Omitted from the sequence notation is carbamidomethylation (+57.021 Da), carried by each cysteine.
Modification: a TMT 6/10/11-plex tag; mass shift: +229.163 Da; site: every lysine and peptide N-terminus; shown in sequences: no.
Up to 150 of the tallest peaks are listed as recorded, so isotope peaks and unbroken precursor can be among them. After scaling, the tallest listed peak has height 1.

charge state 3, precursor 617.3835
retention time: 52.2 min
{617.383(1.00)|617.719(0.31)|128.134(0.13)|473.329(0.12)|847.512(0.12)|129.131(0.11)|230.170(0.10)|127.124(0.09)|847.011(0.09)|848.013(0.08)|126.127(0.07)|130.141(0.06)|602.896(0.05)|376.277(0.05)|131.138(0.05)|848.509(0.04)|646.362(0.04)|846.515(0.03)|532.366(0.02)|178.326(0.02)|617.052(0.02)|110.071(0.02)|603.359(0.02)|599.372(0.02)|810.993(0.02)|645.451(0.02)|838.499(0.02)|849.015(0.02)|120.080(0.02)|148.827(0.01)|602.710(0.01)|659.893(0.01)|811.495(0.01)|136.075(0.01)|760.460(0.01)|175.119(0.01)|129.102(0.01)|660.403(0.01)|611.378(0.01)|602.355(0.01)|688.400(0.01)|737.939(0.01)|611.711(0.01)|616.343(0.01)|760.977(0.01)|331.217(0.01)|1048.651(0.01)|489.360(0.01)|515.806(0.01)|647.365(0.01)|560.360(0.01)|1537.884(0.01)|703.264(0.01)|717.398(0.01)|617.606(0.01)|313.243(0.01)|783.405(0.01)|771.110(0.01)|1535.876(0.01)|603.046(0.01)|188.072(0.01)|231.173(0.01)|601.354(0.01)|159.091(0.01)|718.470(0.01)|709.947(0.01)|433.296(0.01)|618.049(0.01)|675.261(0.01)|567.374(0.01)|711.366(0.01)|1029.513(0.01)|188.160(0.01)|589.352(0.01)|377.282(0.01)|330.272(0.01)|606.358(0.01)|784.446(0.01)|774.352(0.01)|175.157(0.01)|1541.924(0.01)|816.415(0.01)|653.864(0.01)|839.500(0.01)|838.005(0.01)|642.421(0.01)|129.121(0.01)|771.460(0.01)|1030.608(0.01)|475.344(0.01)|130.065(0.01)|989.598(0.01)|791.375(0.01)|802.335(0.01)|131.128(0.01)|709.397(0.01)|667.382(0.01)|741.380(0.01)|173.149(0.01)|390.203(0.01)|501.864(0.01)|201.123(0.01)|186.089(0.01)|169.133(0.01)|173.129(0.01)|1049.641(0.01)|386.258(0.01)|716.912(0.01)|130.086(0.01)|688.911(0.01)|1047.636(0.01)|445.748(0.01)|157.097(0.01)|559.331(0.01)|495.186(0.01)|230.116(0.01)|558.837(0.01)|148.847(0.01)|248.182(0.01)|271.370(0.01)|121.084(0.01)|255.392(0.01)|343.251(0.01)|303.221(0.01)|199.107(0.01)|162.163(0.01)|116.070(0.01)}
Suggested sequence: TTVDAMKLGVK 99%
Modified residues: only the fixed ones | Calculated monoisotopic mass: 1849.1315 Da | Mass error: -1.5 ppm | Backbone bonds with an ion: 10 of 10 | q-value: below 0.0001 | Protein's organism: Homo sapiens | Measured neutral mass: 1849.129 Da | Order taken from the database: none
Matched peaks:
m/z 617.383: p+++
m/z 617.719: p+++ iso1
m/z 128.134: tag reporter
m/z 129.131: tag reporter
m/z 230.170: whole tag
m/z 127.124: tag reporter
m/z 126.127: tag reporter
m/z 130.141: tag reporter
m/z 602.896: y7++
m/z 376.277: y1
m/z 131.138: tag reporter
m/z 646.362: b4
m/z 532.366: y3
m/z 603.359: b7++
m/z 645.451: y4
m/z 659.893: b8++
m/z 760.460: y10++
m/z 660.403: y8++
m/z 611.378: p-H2O+++
m/z 688.400: b9++
m/z 737.939: b10++
m/z 611.711: p-H2O+++ iso1
m/z 331.217: b1
m/z 647.365: b4 iso1
m/z 717.398: b5
m/z 231.173: whole tag iso1
m/z 709.947: y9++
m/z 618.049: p+++ iso2
m/z 567.374: y6++
m/z 377.282: y1 iso1
m/z 475.344: y2
m/z 501.864: y5++
m/z 303.221: a1

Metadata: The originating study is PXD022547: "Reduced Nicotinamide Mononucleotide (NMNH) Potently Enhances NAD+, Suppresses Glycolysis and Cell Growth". Material from Homo sapiens was analysed. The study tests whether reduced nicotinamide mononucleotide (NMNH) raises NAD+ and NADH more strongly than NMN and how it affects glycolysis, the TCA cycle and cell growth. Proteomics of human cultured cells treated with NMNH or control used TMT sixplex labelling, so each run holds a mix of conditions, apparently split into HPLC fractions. Sample conditions: material: cultured cells. Protein digestion was performed with trypsin. Data were collected with HCD fragmentation on Orbitrap Fusion Lumos.